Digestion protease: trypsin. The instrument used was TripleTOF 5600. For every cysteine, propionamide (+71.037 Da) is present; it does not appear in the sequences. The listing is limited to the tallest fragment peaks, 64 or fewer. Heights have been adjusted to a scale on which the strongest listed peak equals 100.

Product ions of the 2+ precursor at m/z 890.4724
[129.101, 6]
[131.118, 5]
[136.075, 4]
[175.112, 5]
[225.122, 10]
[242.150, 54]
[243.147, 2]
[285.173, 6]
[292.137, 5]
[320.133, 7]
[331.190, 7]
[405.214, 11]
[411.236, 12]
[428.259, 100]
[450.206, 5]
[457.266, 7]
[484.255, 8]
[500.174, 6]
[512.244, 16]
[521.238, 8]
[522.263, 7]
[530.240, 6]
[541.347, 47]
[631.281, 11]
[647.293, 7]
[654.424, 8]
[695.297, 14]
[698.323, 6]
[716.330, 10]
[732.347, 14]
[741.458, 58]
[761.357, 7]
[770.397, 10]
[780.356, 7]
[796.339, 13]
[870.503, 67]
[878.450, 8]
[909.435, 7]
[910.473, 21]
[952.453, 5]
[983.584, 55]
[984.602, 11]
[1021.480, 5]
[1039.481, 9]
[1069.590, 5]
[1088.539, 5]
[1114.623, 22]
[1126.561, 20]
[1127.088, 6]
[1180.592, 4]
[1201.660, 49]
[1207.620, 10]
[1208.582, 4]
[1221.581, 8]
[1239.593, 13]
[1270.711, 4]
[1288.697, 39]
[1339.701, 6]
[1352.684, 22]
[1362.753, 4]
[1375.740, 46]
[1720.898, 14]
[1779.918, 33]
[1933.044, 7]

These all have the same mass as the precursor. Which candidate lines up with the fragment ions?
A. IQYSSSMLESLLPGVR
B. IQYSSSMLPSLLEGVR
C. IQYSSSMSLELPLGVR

Answer: A
The counts of b and y ions that match are 15 for A, 9 for B and 10 for C.

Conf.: 99%
Ion assignments: 136.075 = immonium Y | 225.122 = b2-NH3 | 242.150 = b2 | 405.214 = b3 | 411.236 = y4-NH3 | 428.259 = y4 | 541.347 = y5 | 654.424 = y6 | 741.458 = y7 | 870.503 = y8 | 983.584 = y9 | 1021.480 = b9-H2O | 1039.481 = b9 | 1114.623 = y10 | 1201.660 = y11 | 1221.581 = b11-H2O | 1239.593 = b11 | 1288.697 = y12 | 1352.684 = b12 | 1375.740 = y13